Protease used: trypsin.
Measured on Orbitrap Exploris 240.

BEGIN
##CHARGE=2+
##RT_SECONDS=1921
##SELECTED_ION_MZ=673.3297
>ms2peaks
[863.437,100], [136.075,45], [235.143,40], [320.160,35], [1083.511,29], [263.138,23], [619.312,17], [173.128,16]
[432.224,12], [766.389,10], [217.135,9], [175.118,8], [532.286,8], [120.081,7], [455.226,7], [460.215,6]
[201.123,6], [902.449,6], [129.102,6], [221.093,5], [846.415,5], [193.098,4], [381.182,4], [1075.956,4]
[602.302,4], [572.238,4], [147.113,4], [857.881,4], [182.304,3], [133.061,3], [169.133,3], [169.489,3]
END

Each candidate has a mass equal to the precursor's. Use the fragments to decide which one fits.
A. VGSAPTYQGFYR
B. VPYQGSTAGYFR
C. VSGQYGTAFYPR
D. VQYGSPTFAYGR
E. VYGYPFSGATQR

Option: E; peptide: VYGYPFSGATQR. Matched fragment ions of the b and y series: 1 for A, 1 for B, 1 for C, 1 for D and 9 for E.

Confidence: 99%
Matched peaks: 175.118 y1 +R, 532.286 y5, 619.312 y6 +S, 766.389 y7 +F, 863.437 y8 +P, 432.224 y8++, 1083.511 y10 +GY, 263.138 b2 +VY, 320.160 b3 +G, 846.415 y8-NH3, 235.143 a2, 193.098 int. YG-CO, 221.093 int. YG, 460.215 int. PFSGA, 120.081 F immonium, 136.075 Y immonium